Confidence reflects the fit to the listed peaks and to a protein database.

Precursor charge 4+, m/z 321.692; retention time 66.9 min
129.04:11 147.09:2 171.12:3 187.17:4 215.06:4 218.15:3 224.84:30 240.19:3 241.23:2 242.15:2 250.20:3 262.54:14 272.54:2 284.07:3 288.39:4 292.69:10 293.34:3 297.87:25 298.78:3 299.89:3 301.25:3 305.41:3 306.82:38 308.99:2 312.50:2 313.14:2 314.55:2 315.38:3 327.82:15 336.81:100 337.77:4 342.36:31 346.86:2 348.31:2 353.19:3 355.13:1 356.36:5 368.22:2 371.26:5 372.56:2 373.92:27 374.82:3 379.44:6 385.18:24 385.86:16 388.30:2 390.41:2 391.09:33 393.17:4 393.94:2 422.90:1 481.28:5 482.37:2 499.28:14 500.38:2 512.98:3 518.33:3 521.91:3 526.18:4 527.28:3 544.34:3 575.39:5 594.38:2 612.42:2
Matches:
#1 IKEKLPGYHAK - confident, 99%
Molecular formula: C60H98N16O15 | Theoretical neutral mass: 1282.7398 Da | Bond coverage: 9 of 10 | Observed mass: 1282.739 Da | Order not fixed by the main ion series: Y8-H9
Peak identities:
129.04,y1-H2O+
147.09,y1+
218.15,y2+
224.84,y6+++
242.15,b2+
262.54,y7+++
297.87,b5-H2O++
306.82,b5++
336.81,y6++
371.26,b3+
391.09,y10+++
499.28,b4+
518.33,y4+
575.39,y5+

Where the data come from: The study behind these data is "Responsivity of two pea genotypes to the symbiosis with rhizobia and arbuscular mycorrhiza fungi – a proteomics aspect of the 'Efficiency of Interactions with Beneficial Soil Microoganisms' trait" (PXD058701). Origin (species): Lathyrus oleraceus. Conditions of this sample: strain: k-3358 (low responsive); material: root; treatment: Rhizobium leguminosarum bv. viciae RCAM 1026 + arbuscular mycorrhizal fungi; time: 4 weeks growth; medium: non-sterile soil. Digestion was done with trypsin. Data were collected with CID fragmentation on LTQ Orbitrap. Fragment masses are of low resolution, good to about 0.5 m/z.